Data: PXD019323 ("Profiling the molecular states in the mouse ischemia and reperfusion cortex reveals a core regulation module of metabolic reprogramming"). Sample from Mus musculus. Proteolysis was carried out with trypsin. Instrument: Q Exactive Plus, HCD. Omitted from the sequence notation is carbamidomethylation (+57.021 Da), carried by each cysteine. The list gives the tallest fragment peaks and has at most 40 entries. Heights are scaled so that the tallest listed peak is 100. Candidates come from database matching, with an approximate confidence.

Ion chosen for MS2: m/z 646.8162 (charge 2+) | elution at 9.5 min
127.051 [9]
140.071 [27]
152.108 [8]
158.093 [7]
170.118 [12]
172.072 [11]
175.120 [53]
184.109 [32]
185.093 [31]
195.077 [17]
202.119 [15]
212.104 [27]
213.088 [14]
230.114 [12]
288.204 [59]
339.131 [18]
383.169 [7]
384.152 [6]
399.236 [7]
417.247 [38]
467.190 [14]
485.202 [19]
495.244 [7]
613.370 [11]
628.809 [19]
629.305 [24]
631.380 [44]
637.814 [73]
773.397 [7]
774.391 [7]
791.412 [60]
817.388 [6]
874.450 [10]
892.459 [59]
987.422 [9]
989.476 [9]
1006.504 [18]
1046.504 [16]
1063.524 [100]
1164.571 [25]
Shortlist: {"QTGNTCK[hydroxyisobutyryl]ELR": "90%"}
Calculated monoisotopic mass: 1291.6190 Da
Error: -0.9 ppm
Intensity explained: 77%
Source protein: Synaptophysin (Syp, Q62277)
Location: 186-195
Protein's organism: Mus musculus
Ions assigned: y8 (1063.524), precursor-H2O^2+ (637.814), y5 (791.412), y2 (288.204), y6 (892.459), y1 (175.120), y4 (631.380), y3 (417.247), b2-H2O (212.104), y9 (1164.571), b5-NH3 (485.202), y7 (1006.504), y8-NH3 (1046.504), a2 (202.119), b2-NH3 (213.088), b2 (230.114), y4-H2O (613.370), internal-GN (172.072), y6-H2O (874.450), b8-H2O (987.422), y7-NH3 (989.476), y5-NH3 (774.391), y7-NH3^2+ (495.244), y5-H2O (773.397), y1-NH3 (158.093), b4-H2O (383.169), y3-H2O (399.236), b4-NH3 (384.152)